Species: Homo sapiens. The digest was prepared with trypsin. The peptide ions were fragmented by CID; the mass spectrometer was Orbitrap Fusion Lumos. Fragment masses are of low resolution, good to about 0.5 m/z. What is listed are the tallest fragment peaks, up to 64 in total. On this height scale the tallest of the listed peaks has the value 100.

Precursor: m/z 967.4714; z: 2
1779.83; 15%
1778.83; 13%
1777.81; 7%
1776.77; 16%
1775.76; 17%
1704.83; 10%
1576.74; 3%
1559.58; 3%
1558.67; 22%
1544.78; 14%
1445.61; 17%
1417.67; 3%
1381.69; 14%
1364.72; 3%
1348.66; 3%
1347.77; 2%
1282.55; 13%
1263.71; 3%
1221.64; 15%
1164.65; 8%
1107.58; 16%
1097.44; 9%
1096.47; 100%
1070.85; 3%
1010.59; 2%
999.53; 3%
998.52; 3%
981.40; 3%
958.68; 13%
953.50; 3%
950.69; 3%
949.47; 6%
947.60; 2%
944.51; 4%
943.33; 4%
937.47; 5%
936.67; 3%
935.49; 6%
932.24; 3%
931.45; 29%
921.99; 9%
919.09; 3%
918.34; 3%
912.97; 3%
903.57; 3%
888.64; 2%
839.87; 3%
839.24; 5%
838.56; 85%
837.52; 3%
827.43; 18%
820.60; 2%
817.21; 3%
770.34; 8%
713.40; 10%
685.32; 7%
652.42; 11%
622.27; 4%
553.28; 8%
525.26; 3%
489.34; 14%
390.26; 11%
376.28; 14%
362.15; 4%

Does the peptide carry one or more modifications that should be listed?
Yes, it carries a TMT 6/10/11-plex tag on the N-terminus, carbamidomethylation on C1, carbamidomethylation on C3 and a TMT 6/10/11-plex tag on K12.

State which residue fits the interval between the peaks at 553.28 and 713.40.
It works out to 160.12, which fits cysteine (C) with carbamidomethylation (residue mass 160.03).

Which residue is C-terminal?
Lysine, K.

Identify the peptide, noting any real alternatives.
1. (+229.16)-C(+57.02)YC(+57.02)GGPGDWYLK(+229.16) (near certain, 99%)

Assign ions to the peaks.
- 362.15: a1
- 376.28: y1
- 390.26: b1
- 489.34: y2
- 525.26: a2
- 553.28: b2
- 652.42: y3
- 685.32: a3
- 713.40: b3
- 770.34: b4
- 820.60: y4-18
- 827.43: b5
- 838.56: y4
- 935.49: y5-18
- 936.67: y5-18 iso1
- 958.68: parent-18^2
- 981.40: b7
- 1010.59: y6
- 1096.47: b8
- 1097.44: b8 iso1
- 1107.58: y7
- 1164.65: y8
- 1221.64: y9
- 1282.55: b9
- 1364.72: y10-17
- 1381.69: y10
- 1417.67: a10
- 1445.61: b10
- 1544.78: y11
- 1558.67: b11
- 1559.58: b11 iso1